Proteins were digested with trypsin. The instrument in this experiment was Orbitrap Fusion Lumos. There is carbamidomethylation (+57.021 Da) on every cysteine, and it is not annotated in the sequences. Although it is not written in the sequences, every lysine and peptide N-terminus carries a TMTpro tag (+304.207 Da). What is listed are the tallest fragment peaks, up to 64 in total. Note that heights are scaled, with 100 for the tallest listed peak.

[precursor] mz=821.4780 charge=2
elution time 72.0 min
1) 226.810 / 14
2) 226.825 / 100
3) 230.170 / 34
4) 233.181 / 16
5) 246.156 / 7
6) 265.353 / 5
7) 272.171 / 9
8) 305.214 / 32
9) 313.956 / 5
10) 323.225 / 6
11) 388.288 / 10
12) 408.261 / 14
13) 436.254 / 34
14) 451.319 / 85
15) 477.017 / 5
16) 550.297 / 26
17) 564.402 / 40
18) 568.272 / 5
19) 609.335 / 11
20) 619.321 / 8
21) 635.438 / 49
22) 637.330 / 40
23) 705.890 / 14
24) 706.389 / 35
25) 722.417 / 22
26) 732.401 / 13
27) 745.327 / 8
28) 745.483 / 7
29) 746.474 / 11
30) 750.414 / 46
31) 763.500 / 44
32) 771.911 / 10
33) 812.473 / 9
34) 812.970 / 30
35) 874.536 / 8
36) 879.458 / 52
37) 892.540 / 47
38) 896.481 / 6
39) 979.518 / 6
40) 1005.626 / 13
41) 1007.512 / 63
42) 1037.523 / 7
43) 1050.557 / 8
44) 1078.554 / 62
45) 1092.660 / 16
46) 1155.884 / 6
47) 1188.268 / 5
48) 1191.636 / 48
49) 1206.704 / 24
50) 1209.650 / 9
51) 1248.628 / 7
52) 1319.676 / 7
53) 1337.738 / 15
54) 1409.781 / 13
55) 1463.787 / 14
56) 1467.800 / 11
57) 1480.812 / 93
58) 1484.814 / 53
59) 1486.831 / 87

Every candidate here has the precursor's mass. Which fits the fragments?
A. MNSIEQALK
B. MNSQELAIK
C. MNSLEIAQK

MNSIEQALK (A). The b and y ion matches total 16 for A, 12 for B and 12 for C.

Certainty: 0.99
Peak annotations:
m/z 305.214: cleaved tag
m/z 408.261: a1
m/z 436.254: b1
m/z 451.319: y1
m/z 550.297: b2
m/z 564.402: y2
m/z 609.335: a3
m/z 619.321: b3-H2O
m/z 635.438: y3
m/z 637.330: b3
m/z 722.417: a4
m/z 732.401: b4-H2O
m/z 746.474: y4-NH3
m/z 750.414: b4
m/z 763.500: y4
m/z 812.473: parent-H2O++
m/z 812.970: parent-NH3++
m/z 874.536: y5-H2O
m/z 879.458: b5
m/z 892.540: y5
m/z 979.518: a6
m/z 1005.626: y6
m/z 1007.512: b6
m/z 1050.557: a7
m/z 1078.554: b7
m/z 1092.660: y7
m/z 1191.636: b8
m/z 1206.704: y8